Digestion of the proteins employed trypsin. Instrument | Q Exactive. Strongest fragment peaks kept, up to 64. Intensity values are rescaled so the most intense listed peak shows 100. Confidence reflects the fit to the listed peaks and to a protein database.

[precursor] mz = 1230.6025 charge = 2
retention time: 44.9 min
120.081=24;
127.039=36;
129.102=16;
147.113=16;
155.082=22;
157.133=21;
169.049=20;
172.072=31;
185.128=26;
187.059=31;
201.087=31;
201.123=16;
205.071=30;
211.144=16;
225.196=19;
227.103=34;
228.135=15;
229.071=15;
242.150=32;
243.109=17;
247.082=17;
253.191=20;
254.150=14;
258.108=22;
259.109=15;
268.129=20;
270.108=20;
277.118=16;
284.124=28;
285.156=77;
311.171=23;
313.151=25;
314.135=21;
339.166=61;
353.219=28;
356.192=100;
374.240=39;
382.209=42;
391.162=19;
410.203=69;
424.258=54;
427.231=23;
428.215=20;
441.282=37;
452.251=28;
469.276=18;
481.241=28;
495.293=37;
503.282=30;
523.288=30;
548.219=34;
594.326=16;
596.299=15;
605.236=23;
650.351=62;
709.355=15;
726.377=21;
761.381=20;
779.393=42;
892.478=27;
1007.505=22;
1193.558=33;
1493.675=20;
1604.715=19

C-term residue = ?
Lysine (K).

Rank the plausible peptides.
#1 ALNGLAADIQANDADDIEFENIK | 99%

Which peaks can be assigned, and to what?
120.081 immonium F, 129.102 y1-H2O, 147.113 y1, 157.133 a2, 185.128 b2, 242.150 int. GLA, 258.108 int. AAD, 285.156 int. LNG, 339.166 b4-NH3, 356.192 b4, 374.240 y3, 391.162 int. FEN, 427.231 int. IQAN, 428.215 int. ADIQ, 441.282 a5, 452.251 b5-NH3, 469.276 b5, 503.282 y4, 523.288 b6-NH3, 594.326 b7-NH3, 650.351 y5, 709.355 b8-NH3, 726.377 b8, 761.381 y6-H2O, 779.393 y6, 892.478 y7, 1007.505 y8, 1193.558 y10, 1493.675 y13, 1604.715 y14-NH3